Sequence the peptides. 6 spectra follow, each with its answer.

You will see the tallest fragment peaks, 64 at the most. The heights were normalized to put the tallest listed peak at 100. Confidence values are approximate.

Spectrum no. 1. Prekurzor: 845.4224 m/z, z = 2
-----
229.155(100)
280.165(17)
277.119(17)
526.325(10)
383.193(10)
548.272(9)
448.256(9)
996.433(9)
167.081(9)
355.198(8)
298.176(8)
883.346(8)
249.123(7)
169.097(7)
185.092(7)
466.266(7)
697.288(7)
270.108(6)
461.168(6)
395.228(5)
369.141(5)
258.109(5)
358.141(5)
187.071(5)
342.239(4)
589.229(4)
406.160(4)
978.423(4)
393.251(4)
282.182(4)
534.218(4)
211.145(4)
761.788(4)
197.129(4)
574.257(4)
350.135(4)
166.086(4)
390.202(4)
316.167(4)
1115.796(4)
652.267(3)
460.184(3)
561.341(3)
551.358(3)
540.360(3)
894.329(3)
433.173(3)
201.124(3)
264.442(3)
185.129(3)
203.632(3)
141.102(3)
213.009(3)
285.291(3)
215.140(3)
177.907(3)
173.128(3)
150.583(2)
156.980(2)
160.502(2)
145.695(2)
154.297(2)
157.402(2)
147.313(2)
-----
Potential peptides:
  FEEQYGELPAPSLPL - firm
Peaks accounted for:
internal PA-CO: 141.102
internal PS-H2O: 167.081
internal PA: 169.097
internal SL-CO: 173.128
internal PS: 185.092
internal GE: 187.071
internal SL: 201.124
y2-H2O: 211.145
y2: 229.155
a2: 249.123
internal EQ: 258.109
b2: 277.119
internal PSL-H2O: 280.165
internal LPA: 282.182
internal PSL: 298.176
y3: 342.239
internal YGE: 350.135
internal PSLP: 395.228
b3: 406.160
internal PAPSL: 466.266
y5: 526.325
b4: 534.218
b5: 697.288
b7: 883.346
b8-H2O: 978.423
b8: 996.433

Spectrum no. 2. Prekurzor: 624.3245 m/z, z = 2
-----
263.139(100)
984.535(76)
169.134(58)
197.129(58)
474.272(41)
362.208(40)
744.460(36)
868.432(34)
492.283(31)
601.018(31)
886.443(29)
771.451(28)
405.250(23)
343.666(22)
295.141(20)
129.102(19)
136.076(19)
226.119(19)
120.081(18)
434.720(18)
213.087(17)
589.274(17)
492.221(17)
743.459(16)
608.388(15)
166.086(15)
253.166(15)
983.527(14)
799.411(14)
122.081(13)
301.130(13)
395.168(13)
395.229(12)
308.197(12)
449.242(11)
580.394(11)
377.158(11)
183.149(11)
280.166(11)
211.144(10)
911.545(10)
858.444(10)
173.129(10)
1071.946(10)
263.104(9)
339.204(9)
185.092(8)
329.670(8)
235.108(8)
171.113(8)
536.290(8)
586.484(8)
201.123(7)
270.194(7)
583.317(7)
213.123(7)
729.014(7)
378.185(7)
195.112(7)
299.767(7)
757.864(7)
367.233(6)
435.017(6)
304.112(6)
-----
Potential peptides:
  EHGAPPPLSPVF - firm
Peaks accounted for:
immonium F: 120.081
y1: 166.086
internal GAP: 226.119
b6++: 295.141
internal PPL: 308.197
b7++: 343.666
y3: 362.208
b4-H2O: 377.158
b4: 395.168
internal PPLS: 395.229
internal PPPL: 405.250
b9-H2O++: 434.720
y4: 449.242
b5: 492.221
internal PPPLS: 492.283
b6: 589.274
b8: 799.411
a9: 858.444
b9-H2O: 868.432
b9: 886.443

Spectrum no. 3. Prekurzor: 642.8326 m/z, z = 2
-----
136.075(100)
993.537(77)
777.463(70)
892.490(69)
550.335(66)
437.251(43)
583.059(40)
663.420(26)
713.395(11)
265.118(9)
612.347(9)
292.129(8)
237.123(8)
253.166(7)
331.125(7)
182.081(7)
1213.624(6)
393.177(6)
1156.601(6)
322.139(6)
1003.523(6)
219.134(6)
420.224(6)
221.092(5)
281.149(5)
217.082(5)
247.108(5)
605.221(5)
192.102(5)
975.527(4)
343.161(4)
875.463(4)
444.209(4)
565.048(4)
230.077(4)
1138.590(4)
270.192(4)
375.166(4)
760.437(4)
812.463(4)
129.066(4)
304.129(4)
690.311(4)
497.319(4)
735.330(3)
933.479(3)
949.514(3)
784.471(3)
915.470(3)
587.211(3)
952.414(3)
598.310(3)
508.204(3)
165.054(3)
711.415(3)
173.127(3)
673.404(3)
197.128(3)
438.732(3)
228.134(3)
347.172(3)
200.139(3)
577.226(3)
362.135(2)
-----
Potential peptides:
  AGYTDNIIRVY - firm
Peaks accounted for:
b2: 129.066
immonium Y: 136.075
y1: 182.081
internal NI-CO: 200.139
internal TD: 217.082
internal GY: 221.092
internal NI: 228.134
internal DN: 230.077
internal YT-CO: 237.123
internal YT-H2O: 247.108
internal YT: 265.118
internal IR: 270.192
y2: 281.149
b3: 292.129
internal GYT-H2O: 304.129
internal GYT: 322.139
internal TDN: 331.125
internal DNI: 343.161
b4-H2O: 375.166
b4: 393.177
y3-NH3: 420.224
y3: 437.251
internal TDNI: 444.209
internal NIIR: 497.319
b5: 508.204
y4: 550.335
y10-H2O++: 598.310
b6-NH3: 605.221
y5: 663.420
b7: 735.330
y6-NH3: 760.437
y6: 777.463
y7-NH3: 875.463
y7: 892.490
y8-H2O: 975.527
y8: 993.537
y9-H2O: 1138.590
y9: 1156.601
y10: 1213.624

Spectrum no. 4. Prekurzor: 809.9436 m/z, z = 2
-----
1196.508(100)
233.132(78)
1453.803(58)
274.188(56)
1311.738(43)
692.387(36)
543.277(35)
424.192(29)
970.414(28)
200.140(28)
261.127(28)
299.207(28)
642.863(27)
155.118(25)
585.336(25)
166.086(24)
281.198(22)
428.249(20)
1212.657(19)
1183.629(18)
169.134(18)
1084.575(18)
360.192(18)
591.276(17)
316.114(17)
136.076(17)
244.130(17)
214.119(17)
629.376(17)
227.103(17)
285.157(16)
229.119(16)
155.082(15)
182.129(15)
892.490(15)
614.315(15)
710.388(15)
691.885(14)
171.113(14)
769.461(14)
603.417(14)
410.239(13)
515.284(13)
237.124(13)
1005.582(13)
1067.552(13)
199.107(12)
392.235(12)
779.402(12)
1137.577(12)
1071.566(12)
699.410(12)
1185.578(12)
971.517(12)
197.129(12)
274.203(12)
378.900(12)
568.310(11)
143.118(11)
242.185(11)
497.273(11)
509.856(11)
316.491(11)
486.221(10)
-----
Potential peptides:
  KAVEDAIKDKNVAAF - firm
Peaks accounted for:
y1: 166.086
b2-H2O: 182.129
b2: 200.140
y2: 237.124
b3-H2O: 281.198
internal NVA: 285.157
b3: 299.207
internal EDA: 316.114
b4-H2O: 410.239
b4: 428.249
a5: 515.284
b5: 543.277
b6: 614.315
b13++: 691.885
y13++: 710.388
y8: 892.490
y9: 1005.582
b11: 1212.657
b12: 1311.738
b14: 1453.803

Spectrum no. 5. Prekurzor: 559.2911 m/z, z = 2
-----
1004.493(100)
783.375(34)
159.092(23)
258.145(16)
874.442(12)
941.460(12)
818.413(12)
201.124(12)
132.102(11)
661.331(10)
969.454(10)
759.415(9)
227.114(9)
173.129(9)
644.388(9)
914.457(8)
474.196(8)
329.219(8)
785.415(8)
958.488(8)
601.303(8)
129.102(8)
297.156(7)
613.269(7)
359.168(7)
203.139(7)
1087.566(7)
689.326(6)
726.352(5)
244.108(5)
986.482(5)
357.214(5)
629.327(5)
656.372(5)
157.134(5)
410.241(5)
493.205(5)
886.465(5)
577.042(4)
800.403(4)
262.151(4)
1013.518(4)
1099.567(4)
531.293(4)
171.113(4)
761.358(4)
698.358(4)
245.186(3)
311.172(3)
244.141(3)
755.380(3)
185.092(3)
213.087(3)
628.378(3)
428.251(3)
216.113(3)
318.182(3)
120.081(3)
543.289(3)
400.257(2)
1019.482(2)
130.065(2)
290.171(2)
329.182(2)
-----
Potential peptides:
  SRDDRLGWL - firm
Peaks accounted for:
y1: 132.102
immonium W: 159.092
b2-NH3: 227.114
b2: 244.141
y2: 318.182
b3: 359.168
b4: 474.196
b5-NH3: 613.269
y5: 644.388
b6-NH3: 726.352
y6: 759.415
b7-NH3: 783.375
b7: 800.403
y7: 874.442
a8: 958.488
b8-NH3: 969.454
b8: 986.482
y8-NH3: 1013.518

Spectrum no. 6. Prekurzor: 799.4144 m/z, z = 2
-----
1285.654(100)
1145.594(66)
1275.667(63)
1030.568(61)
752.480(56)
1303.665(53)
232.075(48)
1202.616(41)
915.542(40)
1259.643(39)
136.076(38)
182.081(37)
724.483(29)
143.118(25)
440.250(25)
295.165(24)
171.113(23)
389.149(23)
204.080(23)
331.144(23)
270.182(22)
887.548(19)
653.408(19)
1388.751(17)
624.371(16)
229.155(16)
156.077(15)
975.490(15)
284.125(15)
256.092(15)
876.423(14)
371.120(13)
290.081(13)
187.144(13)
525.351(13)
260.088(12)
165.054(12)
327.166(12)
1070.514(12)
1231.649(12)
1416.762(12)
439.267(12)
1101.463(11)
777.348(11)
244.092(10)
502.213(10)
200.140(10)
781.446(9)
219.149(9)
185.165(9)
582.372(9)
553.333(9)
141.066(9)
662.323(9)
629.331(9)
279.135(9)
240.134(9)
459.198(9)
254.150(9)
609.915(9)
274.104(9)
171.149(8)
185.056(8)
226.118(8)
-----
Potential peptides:
  GLVVRQVYDDGTLY - firm
Peaks accounted for:
immonium Y: 136.076
a2: 143.118
b2: 171.113
y1: 182.081
internal DGT-H2O: 256.092
b3: 270.182
internal DGT: 274.104
y2: 295.165
b5: 525.351
b6: 653.408
a7: 724.483
b7: 752.480
a8: 887.548
b8: 915.542
b9: 1030.568
b10: 1145.594
b11: 1202.616
a12: 1275.667
b12-H2O: 1285.654
b12: 1303.665

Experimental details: The material is from Caenorhabditis elegans. The study asks whether the disordered C-terminal domain of the synaptonemal complex protein SYP-4 carries phosphorylation sites that regulate meiotic crossovers in C. elegans. HA-tagged SYP-4 was immunoprecipitated from meiotic nuclei of synchronised young adults (three biological replicates; two trypsin-digested, one chymotrypsin-digested) and analysed for phosphosites. There are no treatment or genotype comparisons. Protease used: chymotrypsin.